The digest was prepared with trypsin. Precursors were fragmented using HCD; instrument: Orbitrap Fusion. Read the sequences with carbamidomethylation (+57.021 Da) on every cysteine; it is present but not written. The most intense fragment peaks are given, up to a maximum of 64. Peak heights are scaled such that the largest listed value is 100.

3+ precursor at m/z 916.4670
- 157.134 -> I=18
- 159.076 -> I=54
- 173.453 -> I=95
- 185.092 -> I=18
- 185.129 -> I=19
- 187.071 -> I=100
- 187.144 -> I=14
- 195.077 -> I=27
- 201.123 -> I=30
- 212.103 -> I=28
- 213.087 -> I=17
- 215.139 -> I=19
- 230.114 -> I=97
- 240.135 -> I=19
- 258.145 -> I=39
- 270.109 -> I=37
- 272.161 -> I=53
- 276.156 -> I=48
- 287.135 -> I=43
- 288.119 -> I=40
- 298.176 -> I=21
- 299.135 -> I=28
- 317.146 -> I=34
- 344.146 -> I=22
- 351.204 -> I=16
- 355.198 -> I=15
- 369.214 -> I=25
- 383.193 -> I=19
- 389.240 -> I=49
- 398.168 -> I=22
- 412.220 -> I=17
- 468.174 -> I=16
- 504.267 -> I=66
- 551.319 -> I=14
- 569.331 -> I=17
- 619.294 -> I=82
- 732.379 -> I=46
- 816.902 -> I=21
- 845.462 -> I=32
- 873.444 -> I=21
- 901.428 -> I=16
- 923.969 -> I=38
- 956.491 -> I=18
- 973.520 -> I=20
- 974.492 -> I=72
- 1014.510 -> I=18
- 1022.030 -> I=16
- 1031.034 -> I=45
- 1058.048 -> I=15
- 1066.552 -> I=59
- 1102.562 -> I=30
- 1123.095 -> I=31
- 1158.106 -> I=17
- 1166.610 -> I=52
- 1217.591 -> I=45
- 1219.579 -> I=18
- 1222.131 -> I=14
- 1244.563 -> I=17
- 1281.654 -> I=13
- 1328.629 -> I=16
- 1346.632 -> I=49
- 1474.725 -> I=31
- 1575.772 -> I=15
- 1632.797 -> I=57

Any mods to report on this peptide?
No modifications to list.

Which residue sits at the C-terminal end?
Lysine, i.e. K.

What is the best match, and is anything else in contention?
  GETQSLAITTLGTKEDEQLIDDLEK, probability 99%

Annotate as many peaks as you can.
int LA-CO 157.134 | a2 159.076 | int LA 185.129 | b2 187.071 | int IT-CO 187.144 | int SL 201.123 | int TQ-H2O 212.103 | int IT 215.139 | int TQ 230.114 | y2-H2O 258.145 | b3-H2O 270.109 | int SLA 272.161 | y2 276.156 | b3 288.119 | int TQS-H2O 299.135 | int TQS 317.146 | int IDD 344.146 | y3 389.240 | b4-H2O 398.168 | y4 504.267 | y5 619.294 | y6 732.379 | y14++ 816.902 | y7 845.462 | y15++ 873.444 | y16++ 923.969 | y8-NH3 956.491 | y8 973.520 | y17++ 974.492 | y18-H2O++ 1022.030 | y18++ 1031.034 | y19-NH3++ 1058.048 | y19++ 1066.552 | y9 1102.562 | y20++ 1123.095 | y21-NH3++ 1158.106 | y21++ 1166.610 | y10 1217.591 | y22-NH3++ 1222.131 | y11-H2O 1328.629 | y11 1346.632 | y12 1474.725 | y13 1575.772 | y14 1632.797

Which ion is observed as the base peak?
m/z 187.071 is b2: the first 2 residues (GE), charge 1+.

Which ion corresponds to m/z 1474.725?
mz=1474.725; ion=y12; description=the last 12 residues (KEDEQLIDDLEK), charge 1+